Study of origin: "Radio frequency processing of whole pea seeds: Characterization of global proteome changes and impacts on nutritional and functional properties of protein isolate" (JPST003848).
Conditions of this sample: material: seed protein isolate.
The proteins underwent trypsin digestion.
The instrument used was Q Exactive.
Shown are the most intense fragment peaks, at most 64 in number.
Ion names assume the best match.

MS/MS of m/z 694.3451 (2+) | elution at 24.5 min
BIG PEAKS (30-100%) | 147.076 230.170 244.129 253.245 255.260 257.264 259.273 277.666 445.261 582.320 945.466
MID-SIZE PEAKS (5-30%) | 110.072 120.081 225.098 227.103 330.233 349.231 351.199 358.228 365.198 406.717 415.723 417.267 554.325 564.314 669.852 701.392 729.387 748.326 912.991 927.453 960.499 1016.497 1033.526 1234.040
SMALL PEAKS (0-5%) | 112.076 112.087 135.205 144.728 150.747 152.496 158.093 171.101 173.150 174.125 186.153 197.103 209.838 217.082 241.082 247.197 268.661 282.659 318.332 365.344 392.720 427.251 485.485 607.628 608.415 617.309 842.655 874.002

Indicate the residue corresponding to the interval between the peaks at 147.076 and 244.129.
Delta = 97.053; match: proline (P) (residue mass 97.053).

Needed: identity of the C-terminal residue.
Residue: glutamine (Q).

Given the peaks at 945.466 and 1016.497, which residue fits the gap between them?
The distance between the peaks is 71.031, which fits the residue mass of alanine (A), 71.037.

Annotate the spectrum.
244.13 -> y2, 945.47 -> b6, 582.32 -> b3, 147.08 -> y1, 230.17 -> cleaved tag, 445.26 -> b2, 554.33 -> a3, 358.23 -> b1, 120.08 -> imm. F, 927.45 -> b6-H2O, 110.07 -> imm. H, 227.10 -> y2-NH3, 701.39 -> a4, 406.72 -> b5-H2O^2, 1016.50 -> b7, 330.23 -> a1, 564.31 -> b3-H2O, 729.39 -> b4, 415.72 -> b5^2, 417.27 -> a2, 225.10 -> internal SH, 427.25 -> b2-H2O, 217.08 -> internal TD, 197.10 -> internal SH-CO

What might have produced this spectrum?
(tmt)-QSHFTDAQPQ
Estimated probability: 0.99
Runners-up: none found

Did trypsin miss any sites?
None were missed.